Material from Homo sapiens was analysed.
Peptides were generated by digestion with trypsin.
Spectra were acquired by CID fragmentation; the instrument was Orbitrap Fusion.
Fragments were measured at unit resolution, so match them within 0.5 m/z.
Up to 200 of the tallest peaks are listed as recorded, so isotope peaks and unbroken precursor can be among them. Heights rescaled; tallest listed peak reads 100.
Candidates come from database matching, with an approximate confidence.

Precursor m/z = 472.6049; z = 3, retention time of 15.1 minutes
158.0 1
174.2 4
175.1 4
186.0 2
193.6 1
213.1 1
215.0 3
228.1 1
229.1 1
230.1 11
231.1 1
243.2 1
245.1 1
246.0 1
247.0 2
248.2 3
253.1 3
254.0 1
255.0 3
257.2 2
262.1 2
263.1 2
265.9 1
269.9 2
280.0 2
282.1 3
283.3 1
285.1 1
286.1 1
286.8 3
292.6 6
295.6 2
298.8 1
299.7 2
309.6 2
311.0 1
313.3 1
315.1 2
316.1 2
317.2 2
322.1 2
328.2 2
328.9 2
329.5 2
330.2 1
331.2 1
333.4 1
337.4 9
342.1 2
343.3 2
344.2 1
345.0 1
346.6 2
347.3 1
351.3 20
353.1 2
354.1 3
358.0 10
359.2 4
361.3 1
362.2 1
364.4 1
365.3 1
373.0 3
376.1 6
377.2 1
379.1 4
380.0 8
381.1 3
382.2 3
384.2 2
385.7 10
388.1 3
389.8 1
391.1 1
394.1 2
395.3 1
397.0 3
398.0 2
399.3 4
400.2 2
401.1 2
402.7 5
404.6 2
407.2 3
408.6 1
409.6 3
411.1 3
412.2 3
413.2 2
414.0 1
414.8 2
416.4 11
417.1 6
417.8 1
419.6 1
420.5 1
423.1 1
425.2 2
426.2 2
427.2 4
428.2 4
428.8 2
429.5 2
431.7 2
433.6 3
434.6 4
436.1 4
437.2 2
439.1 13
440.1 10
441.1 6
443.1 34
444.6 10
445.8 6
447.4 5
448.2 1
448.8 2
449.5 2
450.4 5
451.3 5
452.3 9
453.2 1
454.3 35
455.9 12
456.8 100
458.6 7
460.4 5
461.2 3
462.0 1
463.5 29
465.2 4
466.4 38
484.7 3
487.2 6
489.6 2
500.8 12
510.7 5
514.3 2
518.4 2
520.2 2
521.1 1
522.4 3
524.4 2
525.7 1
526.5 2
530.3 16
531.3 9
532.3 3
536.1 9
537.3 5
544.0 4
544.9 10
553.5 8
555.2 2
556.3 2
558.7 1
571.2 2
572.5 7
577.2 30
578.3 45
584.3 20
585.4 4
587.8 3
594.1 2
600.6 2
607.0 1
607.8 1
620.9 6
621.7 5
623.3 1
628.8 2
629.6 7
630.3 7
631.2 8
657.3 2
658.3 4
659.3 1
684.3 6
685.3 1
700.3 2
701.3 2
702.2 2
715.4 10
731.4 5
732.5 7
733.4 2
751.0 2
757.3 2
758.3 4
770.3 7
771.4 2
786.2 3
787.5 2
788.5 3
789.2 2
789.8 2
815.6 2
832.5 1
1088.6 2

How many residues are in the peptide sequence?
It has 10 residues.

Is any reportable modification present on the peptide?
Yes, the following: a TMT 6/10/11-plex tag on the N-terminus and acetylation on K9.

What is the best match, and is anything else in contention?
(+229.16)-RVSEMPAAK(+42.01)R - 0.99

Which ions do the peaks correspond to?
175.1 [y1]; 416.4 [y3]; 487.2 [y4]; 584.3 [y5]; 715.4 [y6]; 466.4 [y8++]; 572.5 [b3]; 351.3 [b4++]; 500.8 [b7++]; 536.1 [b8++]; 585.4 [y5 isotope]

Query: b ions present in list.
b3, b4, b7 and b8.